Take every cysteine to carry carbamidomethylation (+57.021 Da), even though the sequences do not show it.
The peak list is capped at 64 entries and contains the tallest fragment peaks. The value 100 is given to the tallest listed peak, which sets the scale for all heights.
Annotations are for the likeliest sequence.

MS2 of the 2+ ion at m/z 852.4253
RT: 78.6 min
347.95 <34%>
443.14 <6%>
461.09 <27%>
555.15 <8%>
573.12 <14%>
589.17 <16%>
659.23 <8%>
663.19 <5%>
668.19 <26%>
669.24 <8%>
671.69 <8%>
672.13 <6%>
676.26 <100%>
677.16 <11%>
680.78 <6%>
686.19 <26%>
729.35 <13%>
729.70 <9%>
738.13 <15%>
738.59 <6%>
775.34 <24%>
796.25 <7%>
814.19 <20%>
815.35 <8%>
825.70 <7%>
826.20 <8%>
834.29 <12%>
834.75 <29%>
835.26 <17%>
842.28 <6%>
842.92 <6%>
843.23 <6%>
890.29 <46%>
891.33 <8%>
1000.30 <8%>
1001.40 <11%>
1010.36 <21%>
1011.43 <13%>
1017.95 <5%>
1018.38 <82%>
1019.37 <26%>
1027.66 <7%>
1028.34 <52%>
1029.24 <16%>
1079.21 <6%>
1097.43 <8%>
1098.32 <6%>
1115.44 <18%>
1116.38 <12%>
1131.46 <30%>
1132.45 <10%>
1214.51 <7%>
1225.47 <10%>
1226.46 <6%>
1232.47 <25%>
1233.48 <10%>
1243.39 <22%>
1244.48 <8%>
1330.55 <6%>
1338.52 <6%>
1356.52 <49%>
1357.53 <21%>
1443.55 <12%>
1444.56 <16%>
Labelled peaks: 347.95 y3 +SNK, 461.09 y4 +L, 589.17 y5 +Q, 676.26 y6 +S, 775.34 y7 +V, 890.29 y8 +D, 1018.38 y9 +Q, 1131.46 y10 +I, 1232.47 y11 +T, 680.78 y12²⁺ +Q, 573.12 b5, 686.19 b6 +I, 814.19 b7 +Q, 1028.34 b9 +DV, 1115.44 b10 +S, 1243.39 b11 +Q, 1356.52 b12 +L, 1443.55 b13 +S, 443.14 y4-H2O, 659.23 y6-NH3, 1001.40 y9-NH3, 1214.51 y11-H2O, 671.69 y12-H2O²⁺, 729.35 y13-H2O²⁺, 555.15 b5-H2O, 668.19 b6-H2O, 796.25 b7-H2O, 1010.36 b9-H2O, 1097.43 b10-H2O, 1225.47 b11-H2O, 1338.52 b12-H2O, 1000.30 y9-H2O or a9, 843.23 prec-H2O²⁺, 677.16 y6 13C, 815.35 b7 13C, 891.33 y8 13C, 1011.43 b9-H2O 13C, 1019.37 y9 13C, 1029.24 b9 13C, 1116.38 b10 13C, 1132.45 y10 13C, 1233.48 y11 13C, 1244.48 b11 13C, 1357.53 b12 13C
Plausible peptides: {"DIDQTIQDVSQLSNK": "99%"}
Mods: none
Theoretical neutral mass: 1702.8374 Da
Error: -0.8 ppm
Share of listed intensity explained: 83%
Bonds covered: 11 of 14
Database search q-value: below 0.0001
Stretches of unproven order: D1-D3, N14-K15

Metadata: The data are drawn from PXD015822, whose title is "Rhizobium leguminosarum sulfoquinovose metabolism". The sample material stems from Rhizobium cf. leguminosarum. The sample: material: whole cell lysate; treatment: sulfoquinovose. Cleavage enzyme: trypsin. Instrument and fragmentation method: LTQ Orbitrap Elite, CID. The fragment scans are low resolution (about ±0.5 m/z).